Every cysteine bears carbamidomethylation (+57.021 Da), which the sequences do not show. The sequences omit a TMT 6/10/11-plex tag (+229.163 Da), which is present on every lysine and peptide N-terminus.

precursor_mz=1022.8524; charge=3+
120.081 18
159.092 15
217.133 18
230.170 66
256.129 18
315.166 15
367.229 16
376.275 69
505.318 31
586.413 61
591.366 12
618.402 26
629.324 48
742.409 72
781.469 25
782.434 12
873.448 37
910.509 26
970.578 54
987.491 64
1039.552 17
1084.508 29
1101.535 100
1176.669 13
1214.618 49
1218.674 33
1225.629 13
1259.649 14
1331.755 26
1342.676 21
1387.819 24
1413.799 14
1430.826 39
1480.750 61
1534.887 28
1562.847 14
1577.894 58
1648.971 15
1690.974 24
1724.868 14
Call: HFDLMNNLQPFPGTWEEYLEK - 99%
Modified residues: only the fixed ones
Formula: C137[13C]8H210N30[15N]2O39S
Calculated mass: 3065.5363 Da
Intensity explained: 65%
Bond coverage: 16 of 20
Protein: Sulfotransferase 1B1 (SULT1B1, O43704)
Measured neutral mass: 3065.535 Da
Specificity: one end was not made by the enzyme
Assigned peaks: F immonium = 120.08 | W immonium = 159.09 | intact tag = 230.17 | PGT internal = 256.13 | b3 2+ = 315.17 | b1 = 367.23 | y1 = 376.28 | y2 = 505.32 | y3 = 618.40 | b3 = 629.32 | b4 = 742.41 | y4 = 781.47 | b5 = 873.45 | y5 = 910.51 | b6 = 987.49 | y6 = 1039.55 | b7-NH3 = 1084.51 | b7 = 1101.54 | b8 = 1214.62 | y7 = 1225.63 | b9 = 1342.68 | y10 = 1480.75 | y12 = 1724.87

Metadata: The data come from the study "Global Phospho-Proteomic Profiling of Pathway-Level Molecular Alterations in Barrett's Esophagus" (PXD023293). The sample derives from Homo sapiens. For digestion, trypsin was used. The mass spectrometer used for acquisition was Q Exactive HF-X. Multiply charged fragments may be listed at their singly charged m/z, since the data were charge-deconvoluted.